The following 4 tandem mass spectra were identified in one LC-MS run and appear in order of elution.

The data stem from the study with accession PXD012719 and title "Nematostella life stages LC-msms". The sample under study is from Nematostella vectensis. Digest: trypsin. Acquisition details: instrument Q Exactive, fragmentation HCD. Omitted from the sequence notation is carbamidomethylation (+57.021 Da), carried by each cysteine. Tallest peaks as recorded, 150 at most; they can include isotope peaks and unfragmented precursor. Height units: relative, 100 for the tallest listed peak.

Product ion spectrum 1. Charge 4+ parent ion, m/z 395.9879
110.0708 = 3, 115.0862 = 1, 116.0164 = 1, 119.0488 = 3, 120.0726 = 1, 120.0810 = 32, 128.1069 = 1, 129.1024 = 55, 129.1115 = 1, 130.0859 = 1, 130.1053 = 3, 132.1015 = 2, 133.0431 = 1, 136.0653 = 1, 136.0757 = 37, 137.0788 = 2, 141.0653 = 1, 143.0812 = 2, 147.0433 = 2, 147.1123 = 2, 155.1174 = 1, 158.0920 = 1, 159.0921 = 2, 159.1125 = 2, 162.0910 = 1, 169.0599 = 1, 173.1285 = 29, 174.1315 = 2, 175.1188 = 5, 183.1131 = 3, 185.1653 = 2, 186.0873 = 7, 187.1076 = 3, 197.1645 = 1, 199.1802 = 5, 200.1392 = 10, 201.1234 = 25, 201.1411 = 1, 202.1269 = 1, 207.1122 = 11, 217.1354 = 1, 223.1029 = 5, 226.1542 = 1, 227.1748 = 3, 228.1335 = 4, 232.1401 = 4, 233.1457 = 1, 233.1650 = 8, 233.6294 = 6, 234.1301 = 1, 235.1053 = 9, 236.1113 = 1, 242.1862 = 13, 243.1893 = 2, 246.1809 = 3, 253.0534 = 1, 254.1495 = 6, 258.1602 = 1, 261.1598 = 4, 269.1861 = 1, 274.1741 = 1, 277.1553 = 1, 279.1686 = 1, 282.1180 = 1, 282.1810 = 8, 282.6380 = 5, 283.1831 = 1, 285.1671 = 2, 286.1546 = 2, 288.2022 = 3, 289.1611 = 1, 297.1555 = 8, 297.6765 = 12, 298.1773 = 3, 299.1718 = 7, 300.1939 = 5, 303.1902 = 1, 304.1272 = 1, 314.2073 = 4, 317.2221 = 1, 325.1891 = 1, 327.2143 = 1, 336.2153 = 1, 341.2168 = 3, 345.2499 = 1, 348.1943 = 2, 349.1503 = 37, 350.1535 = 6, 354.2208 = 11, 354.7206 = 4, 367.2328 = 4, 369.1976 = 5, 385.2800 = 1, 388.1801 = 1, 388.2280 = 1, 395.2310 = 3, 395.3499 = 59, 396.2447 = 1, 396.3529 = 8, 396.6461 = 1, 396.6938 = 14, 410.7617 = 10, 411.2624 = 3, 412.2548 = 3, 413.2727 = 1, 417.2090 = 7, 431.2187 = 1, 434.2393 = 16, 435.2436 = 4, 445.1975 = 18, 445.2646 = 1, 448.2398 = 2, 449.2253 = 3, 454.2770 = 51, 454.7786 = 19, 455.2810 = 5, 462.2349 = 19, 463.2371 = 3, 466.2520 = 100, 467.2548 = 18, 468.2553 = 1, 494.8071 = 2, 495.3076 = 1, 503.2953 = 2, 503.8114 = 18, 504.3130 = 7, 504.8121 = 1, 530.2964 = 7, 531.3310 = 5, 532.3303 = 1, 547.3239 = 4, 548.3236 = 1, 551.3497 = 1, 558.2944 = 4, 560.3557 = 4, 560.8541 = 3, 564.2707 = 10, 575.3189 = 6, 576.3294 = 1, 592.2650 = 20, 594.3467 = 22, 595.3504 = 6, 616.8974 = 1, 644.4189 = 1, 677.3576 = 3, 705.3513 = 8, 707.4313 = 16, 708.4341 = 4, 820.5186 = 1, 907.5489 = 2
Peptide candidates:
  YANLLVSLLKPHGR (secure)
Share of listed intensity explained: 65%
Protein's organism: Nematostella vectensis
Identified fragments: 110.0708 -> imm(H); 136.0757 -> imm(Y); 137.0788 -> imm(Y)+i; 158.0920 -> y1-NH3; 159.1125 -> int. VS-CO; 173.1285 -> int. SL-CO; 174.1315 -> int. SL-CO+i; 175.1188 -> y1; 183.1131 -> int. SL-H2O; 186.0873 -> int. AN; 187.1076 -> int. VS; 199.1802 -> int. LL-CO; 200.1392 -> int. NL-CO; 201.1234 -> int. SL; 201.1411 -> int. NL-CO+i; 202.1269 -> int. SL+i; 207.1122 -> a2; 226.1542 -> int. KP; 227.1748 -> int. LL; 228.1335 -> int. NL; 232.1401 -> y2; 233.1457 -> y2+i; 233.6294 -> y4^2; 234.1301 -> y4^2+i; 235.1053 -> b2; 236.1113 -> b2+i; 242.1862 -> int. LK; 243.1893 -> int. LK+i; 274.1741 -> y7^3; 282.1810 -> int. LVS-H2O; 283.1831 -> int. LVS-H2O+i; 289.1611 -> y5-NH3^2; 297.6765 -> y5^2; 298.1773 -> y5^2+i; 299.1718 -> int. ANL; 300.1939 -> int. LVS; 303.1902 -> y8^3; 314.2073 -> int. SLL; 341.2168 -> int. NLL; 349.1503 -> b3; 350.1535 -> b3+i; 354.2208 -> y6^2; 354.7206 -> y6^2+i; 369.1976 -> y3; 410.7617 -> y7^2; 411.2624 -> y7^2+i; 412.2548 -> int. ANLL; 413.2727 -> int. LLVS; 434.2393 -> a4; 435.2436 -> a4+i; 448.2398 -> y4-H2O; 449.2253 -> y4-NH3; 454.2770 -> y8^2; 454.7786 -> y8^2+i; 455.2810 -> y8^2+2i; 462.2349 -> b4; 463.2371 -> b4+i; 466.2520 -> y4; 467.2548 -> y4+i; 468.2553 -> y4+2i; 494.8071 -> y9-H2O^2; 495.3076 -> y9-H2O^2+i; 503.8114 -> y9^2; 504.3130 -> y9^2+i; 504.8121 -> y9^2+2i; 547.3239 -> a5; 548.3236 -> a5+i; 551.3497 -> y10-H2O^2; 558.2944 -> b5-NH3; 560.3557 -> y10^2; 560.8541 -> y10^2+i; 575.3189 -> b5; 594.3467 -> y5; 595.3504 -> y5+i; 616.8974 -> y11^2; 707.4313 -> y6; 708.4341 -> y6+i; 820.5186 -> y7; 907.5489 -> y8

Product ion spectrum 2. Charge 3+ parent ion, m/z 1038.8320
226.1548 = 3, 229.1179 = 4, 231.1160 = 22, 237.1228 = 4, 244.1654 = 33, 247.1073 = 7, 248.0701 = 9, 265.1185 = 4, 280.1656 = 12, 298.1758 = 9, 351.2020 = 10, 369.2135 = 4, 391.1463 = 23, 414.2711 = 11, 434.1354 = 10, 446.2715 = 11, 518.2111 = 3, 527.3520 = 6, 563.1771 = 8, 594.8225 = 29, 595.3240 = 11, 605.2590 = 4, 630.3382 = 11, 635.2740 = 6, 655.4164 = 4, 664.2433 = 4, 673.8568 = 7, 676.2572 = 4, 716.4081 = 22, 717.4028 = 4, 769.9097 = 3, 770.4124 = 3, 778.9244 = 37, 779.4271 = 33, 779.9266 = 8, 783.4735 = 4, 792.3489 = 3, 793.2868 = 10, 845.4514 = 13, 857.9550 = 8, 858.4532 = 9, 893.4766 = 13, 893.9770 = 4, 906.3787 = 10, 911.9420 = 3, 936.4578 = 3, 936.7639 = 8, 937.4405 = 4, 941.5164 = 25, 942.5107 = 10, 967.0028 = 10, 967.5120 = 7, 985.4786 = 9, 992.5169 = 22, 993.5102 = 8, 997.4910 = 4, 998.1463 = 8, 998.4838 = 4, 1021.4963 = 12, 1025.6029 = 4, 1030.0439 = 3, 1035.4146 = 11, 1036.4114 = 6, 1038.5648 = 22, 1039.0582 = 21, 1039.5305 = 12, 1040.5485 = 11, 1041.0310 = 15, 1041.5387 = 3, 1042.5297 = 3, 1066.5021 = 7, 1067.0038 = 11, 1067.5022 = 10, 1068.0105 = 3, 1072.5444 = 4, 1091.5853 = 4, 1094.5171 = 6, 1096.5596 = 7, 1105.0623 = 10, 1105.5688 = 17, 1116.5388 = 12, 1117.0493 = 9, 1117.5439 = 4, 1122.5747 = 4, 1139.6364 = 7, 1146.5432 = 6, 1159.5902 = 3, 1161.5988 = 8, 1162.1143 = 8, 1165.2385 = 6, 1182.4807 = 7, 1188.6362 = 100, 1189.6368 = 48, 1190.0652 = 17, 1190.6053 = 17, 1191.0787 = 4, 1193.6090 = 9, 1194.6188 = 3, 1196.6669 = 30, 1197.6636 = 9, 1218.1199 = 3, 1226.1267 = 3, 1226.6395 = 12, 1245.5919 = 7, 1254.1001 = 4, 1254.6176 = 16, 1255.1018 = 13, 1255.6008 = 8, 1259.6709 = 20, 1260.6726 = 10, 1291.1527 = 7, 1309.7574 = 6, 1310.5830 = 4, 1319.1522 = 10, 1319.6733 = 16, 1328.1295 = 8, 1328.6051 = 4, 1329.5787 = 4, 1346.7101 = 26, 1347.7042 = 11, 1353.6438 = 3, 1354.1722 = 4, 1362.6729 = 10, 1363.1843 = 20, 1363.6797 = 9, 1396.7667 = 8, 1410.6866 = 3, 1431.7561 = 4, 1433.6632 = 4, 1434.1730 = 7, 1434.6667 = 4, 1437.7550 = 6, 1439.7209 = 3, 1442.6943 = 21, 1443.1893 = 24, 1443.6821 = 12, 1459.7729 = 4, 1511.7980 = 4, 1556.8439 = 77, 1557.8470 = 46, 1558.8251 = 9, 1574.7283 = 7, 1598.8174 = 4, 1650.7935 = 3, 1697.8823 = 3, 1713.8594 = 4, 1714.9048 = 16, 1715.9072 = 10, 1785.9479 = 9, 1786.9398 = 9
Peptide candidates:
  MVCSGEEIEFFAGTPLSAPVFEGNVNGKK (secure)
Share of listed intensity explained: 58%
Protein's organism: Nematostella vectensis
Identified fragments: 231.1160 -> b2; 248.0701 -> int. CS; 280.1656 -> int. PLS-H2O; 298.1758 -> int. PLS; 369.2135 -> int. GTPL; 391.1463 -> b3; 434.1354 -> int. CSGE; 446.2715 -> y4; 594.8225 -> y11^2; 595.3240 -> y11^2+i; 630.3382 -> y12^2; 664.2433 -> b6; 673.8568 -> y13^2; 716.4081 -> y7; 769.9097 -> y15-H2O^2; 770.4124 -> y15-NH3^2; 778.9244 -> y15^2; 779.4271 -> y15^2+i; 779.9266 -> y15^2+2i; 793.2868 -> b7; 845.4514 -> y8; 857.9550 -> y17^2; 858.4532 -> y17^2+i; 893.4766 -> y18^2; 893.9770 -> y18^2+i; 906.3787 -> b8; 967.0028 -> y19^2; 967.5120 -> y19^2+i; 992.5169 -> y9; 1035.4146 -> b9; 1036.4114 -> b9+i; 1040.5485 -> y20^2; 1091.5853 -> y10; 1096.5596 -> y21-NH3^2; 1105.0623 -> y21^2; 1105.5688 -> y21^2+i; 1161.5988 -> y22^2; 1182.4807 -> b10; 1188.6362 -> y11; 1189.6368 -> y11+i; 1226.1267 -> y23^2; 1259.6709 -> y12; 1260.6726 -> y12+i; 1319.1522 -> y25^2; 1346.7101 -> y13; 1347.7042 -> y13+i; 1354.1722 -> y26-NH3^2; 1362.6729 -> y26^2; 1363.1843 -> y26^2+i; 1363.6797 -> y26^2+2i; 1442.6943 -> y27^2; 1443.1893 -> y27^2+i; 1443.6821 -> y27^2+2i; 1459.7729 -> y14; 1556.8439 -> y15; 1557.8470 -> y15+i; 1697.8823 -> y17-NH3; 1714.9048 -> y17; 1715.9072 -> y17+i; 1785.9479 -> y18; 1786.9398 -> y18+i

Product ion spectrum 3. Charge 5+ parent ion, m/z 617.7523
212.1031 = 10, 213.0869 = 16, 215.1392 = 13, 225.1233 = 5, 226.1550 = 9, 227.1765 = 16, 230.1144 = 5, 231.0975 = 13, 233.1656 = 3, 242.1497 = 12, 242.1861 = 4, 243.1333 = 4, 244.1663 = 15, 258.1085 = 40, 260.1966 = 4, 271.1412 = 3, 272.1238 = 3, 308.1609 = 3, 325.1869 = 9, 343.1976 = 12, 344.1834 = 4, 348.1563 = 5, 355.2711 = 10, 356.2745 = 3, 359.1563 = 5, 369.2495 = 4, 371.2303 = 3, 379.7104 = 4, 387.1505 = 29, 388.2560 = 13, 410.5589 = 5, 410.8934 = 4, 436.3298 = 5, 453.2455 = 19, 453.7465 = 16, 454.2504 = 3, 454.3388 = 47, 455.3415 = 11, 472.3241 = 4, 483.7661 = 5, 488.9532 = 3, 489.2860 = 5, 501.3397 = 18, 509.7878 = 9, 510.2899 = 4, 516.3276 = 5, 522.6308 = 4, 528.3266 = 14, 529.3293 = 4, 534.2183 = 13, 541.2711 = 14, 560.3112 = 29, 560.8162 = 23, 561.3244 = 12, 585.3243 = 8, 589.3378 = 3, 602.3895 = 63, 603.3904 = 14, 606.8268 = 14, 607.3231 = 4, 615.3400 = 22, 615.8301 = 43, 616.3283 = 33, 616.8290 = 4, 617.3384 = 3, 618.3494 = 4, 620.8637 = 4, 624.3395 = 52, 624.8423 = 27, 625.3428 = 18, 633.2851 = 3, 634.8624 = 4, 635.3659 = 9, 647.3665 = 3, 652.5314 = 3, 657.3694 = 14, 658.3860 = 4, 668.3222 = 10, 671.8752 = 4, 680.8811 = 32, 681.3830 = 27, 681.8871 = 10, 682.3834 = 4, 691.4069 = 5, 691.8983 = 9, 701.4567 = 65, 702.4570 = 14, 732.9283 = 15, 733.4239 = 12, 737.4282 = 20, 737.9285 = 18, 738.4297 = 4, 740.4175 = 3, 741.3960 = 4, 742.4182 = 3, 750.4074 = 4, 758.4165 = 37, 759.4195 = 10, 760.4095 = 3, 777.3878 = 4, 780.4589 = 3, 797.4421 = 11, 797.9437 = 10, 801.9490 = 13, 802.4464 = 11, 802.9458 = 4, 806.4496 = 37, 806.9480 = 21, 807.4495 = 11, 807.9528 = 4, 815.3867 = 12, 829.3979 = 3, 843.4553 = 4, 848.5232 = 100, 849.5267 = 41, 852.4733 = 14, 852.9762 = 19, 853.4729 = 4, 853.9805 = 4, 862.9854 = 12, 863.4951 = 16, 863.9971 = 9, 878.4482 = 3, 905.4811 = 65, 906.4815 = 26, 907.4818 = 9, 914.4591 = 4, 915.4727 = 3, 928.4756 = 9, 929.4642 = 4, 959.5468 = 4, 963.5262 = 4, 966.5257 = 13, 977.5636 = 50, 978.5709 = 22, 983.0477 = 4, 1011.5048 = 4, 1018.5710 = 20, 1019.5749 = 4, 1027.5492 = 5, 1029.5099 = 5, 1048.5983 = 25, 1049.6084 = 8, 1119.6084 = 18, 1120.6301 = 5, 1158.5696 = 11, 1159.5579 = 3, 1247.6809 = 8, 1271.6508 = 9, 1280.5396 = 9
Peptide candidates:
  LLKVPKQGPCFLTELIQTIFTEQRPK (secure)
Share of listed intensity explained: 57%
Protein's organism: Nematostella vectensis
Identified fragments: 212.1031 -> int. QT-H2O; 213.0869 -> int. TE-H2O; 215.1392 -> int. LT; 225.1233 -> int. EL-H2O; 226.1550 -> y2-H2O; 227.1765 -> b2; 230.1144 -> int. QT; 231.0975 -> int. TE; 242.1497 -> int. IQ; 242.1861 -> int. LK; 243.1333 -> int. EL; 244.1663 -> y2; 325.1869 -> int. IQT-H2O; 343.1976 -> int. IQT; 344.1834 -> int. LTE; 355.2711 -> b3; 356.2745 -> b3+i; 359.1563 -> int. TEQ; 379.7104 -> y6^2; 436.3298 -> b4-H2O; 453.2455 -> y7^2; 453.7465 -> y7^2+i; 454.2504 -> y7^2+2i; 454.3388 -> b4; 455.3415 -> b4+i; 509.7878 -> y8^2; 510.2899 -> y8^2+i; 528.3266 -> y4; 529.3293 -> y4+i; 560.3112 -> y9^2; 560.8162 -> y9^2+i; 615.3400 -> y10-H2O^2; 615.8301 -> y10-NH3^2; 616.3283 -> y10-NH3^2+i; 616.8290 -> y10-NH3^2+2i; 624.3395 -> y10^2; 624.8423 -> y10^2+i; 625.3428 -> y10^2+2i; 634.8624 -> b11^2; 657.3694 -> y5; 668.3222 -> int. PKQGPC; 671.8752 -> y11-H2O^2; 680.8811 -> y11^2; 681.3830 -> y11^2+i; 681.8871 -> y11^2+2i; 682.3834 -> y11^2+3i; 691.4069 -> b12^2; 732.9283 -> b13-H2O^2; 733.4239 -> b13-H2O^2+i; 737.4282 -> y12^2; 737.9285 -> y12^2+i; 738.4297 -> y12^2+2i; 741.3960 -> y6-NH3; 758.4165 -> y6; 759.4195 -> y6+i; 797.4421 -> b14-H2O^2; 797.9437 -> b14-H2O^2+i; 801.9490 -> y13^2; 802.4464 -> y13^2+i; 802.9458 -> y13^2+2i; 806.4496 -> b14^2; 806.9480 -> b14^2+i; 807.4495 -> b14^2+2i; 807.9528 -> b14^2+3i; 843.4553 -> y14-H2O^2; 852.4733 -> y14^2; 852.9762 -> y14^2+i; 853.4729 -> y14^2+2i; 853.9805 -> y14^2+3i; 862.9854 -> b15^2; 905.4811 -> y7; 906.4815 -> y7+i; 907.4818 -> y7+2i; 1018.5710 -> y8; 1019.5749 -> y8+i; 1119.6084 -> y9; 1247.6809 -> y10
Probably co-isolated: DAAEFVTIQLK (2+, m/z 617.84): 258.1085 -> b3; 260.1966 -> y2; 387.1505 -> b4; 388.2560 -> y3; 501.3397 -> y4; 534.2183 -> b5; 602.3895 -> y5; 633.2851 -> b6; 701.4567 -> y6; 848.5232 -> y7; 977.5636 -> y8; 1048.5983 -> y9

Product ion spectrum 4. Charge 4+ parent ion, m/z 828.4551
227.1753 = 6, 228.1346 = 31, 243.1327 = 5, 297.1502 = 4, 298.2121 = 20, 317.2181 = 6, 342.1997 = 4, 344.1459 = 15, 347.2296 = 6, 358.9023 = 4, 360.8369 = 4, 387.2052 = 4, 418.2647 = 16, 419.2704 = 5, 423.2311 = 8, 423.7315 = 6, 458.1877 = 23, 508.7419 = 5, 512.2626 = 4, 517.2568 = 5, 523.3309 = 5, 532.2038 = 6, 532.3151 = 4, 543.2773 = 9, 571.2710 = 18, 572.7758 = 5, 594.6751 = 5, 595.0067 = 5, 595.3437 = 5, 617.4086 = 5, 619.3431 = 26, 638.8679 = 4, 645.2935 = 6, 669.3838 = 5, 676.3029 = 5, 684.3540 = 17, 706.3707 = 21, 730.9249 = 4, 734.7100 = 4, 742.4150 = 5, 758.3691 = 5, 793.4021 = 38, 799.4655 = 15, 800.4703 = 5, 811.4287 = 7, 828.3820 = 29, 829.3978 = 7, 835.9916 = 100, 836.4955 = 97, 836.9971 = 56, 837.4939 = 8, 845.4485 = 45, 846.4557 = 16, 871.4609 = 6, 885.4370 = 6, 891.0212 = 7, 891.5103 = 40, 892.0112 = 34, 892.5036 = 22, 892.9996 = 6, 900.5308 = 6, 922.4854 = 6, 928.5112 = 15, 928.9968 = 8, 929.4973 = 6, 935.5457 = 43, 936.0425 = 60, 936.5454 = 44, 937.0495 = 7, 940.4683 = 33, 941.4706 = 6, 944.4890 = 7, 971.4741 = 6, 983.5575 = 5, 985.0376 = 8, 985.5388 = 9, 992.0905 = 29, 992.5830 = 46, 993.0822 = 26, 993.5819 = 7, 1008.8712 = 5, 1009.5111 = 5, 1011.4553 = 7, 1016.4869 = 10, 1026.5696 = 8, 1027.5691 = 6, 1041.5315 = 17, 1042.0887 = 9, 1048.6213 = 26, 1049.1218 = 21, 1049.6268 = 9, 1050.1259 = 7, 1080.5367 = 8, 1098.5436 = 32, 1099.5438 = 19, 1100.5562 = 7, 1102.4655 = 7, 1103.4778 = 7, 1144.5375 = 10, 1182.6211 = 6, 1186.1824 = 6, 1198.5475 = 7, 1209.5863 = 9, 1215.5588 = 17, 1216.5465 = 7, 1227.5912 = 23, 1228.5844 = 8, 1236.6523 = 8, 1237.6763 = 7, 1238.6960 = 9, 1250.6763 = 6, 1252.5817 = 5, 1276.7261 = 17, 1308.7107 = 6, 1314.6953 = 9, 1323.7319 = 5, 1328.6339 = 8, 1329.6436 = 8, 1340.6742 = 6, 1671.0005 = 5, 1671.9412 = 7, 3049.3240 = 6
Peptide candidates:
  NLDDIIEECLLLAQPLLAHIHCLVVTLGK (secure)
Share of listed intensity explained: 51%
Protein's organism: Nematostella vectensis
Identified fragments: 228.1346 -> b2; 298.2121 -> int. LLA; 317.2181 -> y3; 342.1997 -> int. DII; 344.1459 -> int. LDD; 387.2052 -> int. CLL; 418.2647 -> y4; 419.2704 -> y4+i; 458.1877 -> b4; 532.2038 -> int. IEEC; 543.2773 -> a5; 571.2710 -> b5; 638.8679 -> y11^2; 684.3540 -> b6; 730.9249 -> y13^2; 835.9916 -> y15^2; 836.4955 -> y15^2+i; 836.9971 -> y15^2+2i; 837.4939 -> y15^2+3i; 891.0212 -> y16-H2O^2; 891.5103 -> y16-NH3^2; 892.0112 -> y16-NH3^2+i; 935.5457 -> y17^2; 936.0425 -> y17^2+i; 936.5454 -> y17^2+2i; 937.0495 -> y17^2+3i; 983.5575 -> y18-NH3^2; 992.0905 -> y18^2; 1026.5696 -> y9; 1027.5691 -> y9+i; 1048.6213 -> y19^2; 1049.1218 -> y19^2+i; 1049.6268 -> y19^2+2i; 1050.1259 -> y19^2+3i; 1102.4655 -> b9; 1103.4778 -> b9+i; 1198.5475 -> b10-NH3; 1215.5588 -> b10; 1276.7261 -> y11; 1328.6339 -> b11; 1329.6436 -> b11+i; 1671.0005 -> y15